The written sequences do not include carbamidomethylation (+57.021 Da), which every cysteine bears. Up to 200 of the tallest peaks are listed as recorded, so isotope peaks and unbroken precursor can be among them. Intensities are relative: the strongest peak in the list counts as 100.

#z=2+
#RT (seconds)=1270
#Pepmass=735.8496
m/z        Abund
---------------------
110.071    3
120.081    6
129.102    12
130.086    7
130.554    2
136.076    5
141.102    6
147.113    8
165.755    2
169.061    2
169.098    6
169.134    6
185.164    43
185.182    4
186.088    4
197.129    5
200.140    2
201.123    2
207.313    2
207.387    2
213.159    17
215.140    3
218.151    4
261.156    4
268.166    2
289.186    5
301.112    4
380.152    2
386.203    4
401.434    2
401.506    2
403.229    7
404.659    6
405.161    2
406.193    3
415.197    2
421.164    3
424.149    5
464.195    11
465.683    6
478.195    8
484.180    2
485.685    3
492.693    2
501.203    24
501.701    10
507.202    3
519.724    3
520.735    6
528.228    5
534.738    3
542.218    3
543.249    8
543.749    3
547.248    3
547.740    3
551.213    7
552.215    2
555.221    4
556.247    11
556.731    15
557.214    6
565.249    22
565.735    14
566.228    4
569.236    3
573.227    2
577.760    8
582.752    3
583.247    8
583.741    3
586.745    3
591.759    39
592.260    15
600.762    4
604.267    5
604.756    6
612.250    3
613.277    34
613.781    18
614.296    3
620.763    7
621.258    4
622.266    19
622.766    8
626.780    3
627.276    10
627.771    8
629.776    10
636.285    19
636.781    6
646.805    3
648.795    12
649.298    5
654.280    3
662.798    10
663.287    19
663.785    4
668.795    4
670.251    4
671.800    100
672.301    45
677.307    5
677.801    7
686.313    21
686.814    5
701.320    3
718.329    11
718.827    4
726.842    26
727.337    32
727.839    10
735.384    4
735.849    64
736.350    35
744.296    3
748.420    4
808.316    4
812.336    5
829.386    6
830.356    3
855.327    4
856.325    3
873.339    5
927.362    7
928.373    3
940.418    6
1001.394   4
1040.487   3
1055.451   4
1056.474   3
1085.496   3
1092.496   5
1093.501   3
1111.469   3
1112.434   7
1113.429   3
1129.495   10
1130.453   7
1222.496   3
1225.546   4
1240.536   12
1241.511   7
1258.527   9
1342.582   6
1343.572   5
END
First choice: no peptide assigned
Observed mass: 1469.685 Da

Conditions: The protease used was trypsin. Fragment spectra were generated by HCD and measured on Q Exactive HF.